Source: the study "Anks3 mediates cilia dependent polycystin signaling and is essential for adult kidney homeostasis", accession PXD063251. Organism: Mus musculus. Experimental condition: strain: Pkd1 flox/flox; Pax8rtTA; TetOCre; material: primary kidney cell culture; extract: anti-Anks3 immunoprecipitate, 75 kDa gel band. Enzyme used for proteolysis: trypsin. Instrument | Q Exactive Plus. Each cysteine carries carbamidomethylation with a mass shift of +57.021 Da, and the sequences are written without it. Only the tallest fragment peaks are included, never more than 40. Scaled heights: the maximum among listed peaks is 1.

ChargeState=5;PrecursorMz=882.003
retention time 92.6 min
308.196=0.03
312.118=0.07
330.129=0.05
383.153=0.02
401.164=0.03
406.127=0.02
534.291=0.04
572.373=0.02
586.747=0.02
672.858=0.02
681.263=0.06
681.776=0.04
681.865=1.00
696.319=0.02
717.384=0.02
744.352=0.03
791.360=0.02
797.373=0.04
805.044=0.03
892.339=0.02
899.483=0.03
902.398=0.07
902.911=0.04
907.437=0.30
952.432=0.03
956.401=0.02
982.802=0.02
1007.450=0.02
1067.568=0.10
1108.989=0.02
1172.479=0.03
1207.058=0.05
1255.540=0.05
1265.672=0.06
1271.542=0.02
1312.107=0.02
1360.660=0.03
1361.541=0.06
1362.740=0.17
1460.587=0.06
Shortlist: {"(+42.01)-M(+15.99)DTSENRPENEVPEPPLPVADQVSNDERPEGGAEEEEKK": "fairly high, 90%"}
Matched intensity: 32%
Cleavages seen: 10 of 38
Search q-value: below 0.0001
Measured neutral mass: 4404.979 Da
Order taken from the database: M1-T3, S4-R7, P8-E11, P13-E14, P16-L17, P18-V19, A20-V23, S24-D26, E27-K39
Fragment ions:
308.196: PPL internal
406.127: b3
534.291: PEPPL internal
681.263: b11(2+)
744.352: y13(2+)
805.044: y22(3+)
892.339: b7
902.398: y16(2+)
907.437: y25(3+)
982.802: y27(3+)
1007.450: y18-17(2+)
1108.989: y20(2+)
1207.058: y22(2+)
1312.107: y24(2+)
1360.660: y25(2+)
1361.541: b11
1460.587: b12
Looks chimeric with: EEAAPPTPAPDDLAQLK (2+), giving b3 330.129, b4 401.164, y5 572.373, b7 696.319, y8 899.483, y10 1067.568, y12 1265.672